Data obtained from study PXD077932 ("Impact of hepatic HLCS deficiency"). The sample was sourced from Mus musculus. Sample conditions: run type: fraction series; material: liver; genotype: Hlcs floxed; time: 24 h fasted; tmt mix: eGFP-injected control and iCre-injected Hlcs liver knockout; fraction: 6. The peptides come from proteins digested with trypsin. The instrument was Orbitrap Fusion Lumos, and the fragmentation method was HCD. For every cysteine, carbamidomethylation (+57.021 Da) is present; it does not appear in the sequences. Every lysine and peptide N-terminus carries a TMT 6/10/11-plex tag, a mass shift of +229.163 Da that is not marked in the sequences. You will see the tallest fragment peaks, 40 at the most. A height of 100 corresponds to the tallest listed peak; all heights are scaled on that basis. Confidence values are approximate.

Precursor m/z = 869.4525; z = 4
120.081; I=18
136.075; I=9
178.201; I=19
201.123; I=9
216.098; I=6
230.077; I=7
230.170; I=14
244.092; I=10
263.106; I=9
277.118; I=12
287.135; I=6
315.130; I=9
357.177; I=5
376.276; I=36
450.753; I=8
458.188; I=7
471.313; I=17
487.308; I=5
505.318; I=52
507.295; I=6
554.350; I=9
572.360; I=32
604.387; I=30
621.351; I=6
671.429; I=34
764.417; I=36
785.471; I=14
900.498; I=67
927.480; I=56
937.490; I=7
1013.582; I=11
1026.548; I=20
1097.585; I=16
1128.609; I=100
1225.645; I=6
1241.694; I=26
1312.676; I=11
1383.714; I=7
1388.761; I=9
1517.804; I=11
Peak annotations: y1 (376.276); y2 (505.318); y3 (604.387); y4 (764.417); y5 (927.480); y6 (1026.548); y7 (1097.585); y8 (1225.645); y9 (1312.676); y10 (1383.714); b3 (471.313); b4 (572.360); b5 (671.429); b6 (785.471); b7 (900.498); b8 (1013.582); b9 (1128.609); b10 (1241.694); b11 (1388.761); b12 (1517.804); y2-H2O (487.308); b4-H2O (554.350); internal TV (201.123); internal SQ (216.098); internal ND (230.077); internal NE (244.092); internal FE (277.118); internal ASQ (287.135); internal NEA (315.130); internal EIN (357.177); internal NDID (458.188); imm. F (120.081); imm. Y (136.075); intact tag (230.170)
Assignment: AGLTVNDIDIFEINEAFASQAVYCVEK (very high, 99%)
Modified residues: only the fixed ones
Chemical formula: C150[13C]8H246N34[15N]2O49S
Monoisotopic mass: 3473.7794 Da
Mass error: +0.4 ppm
Matched intensity: 93%
Bonds covered: 20 of 26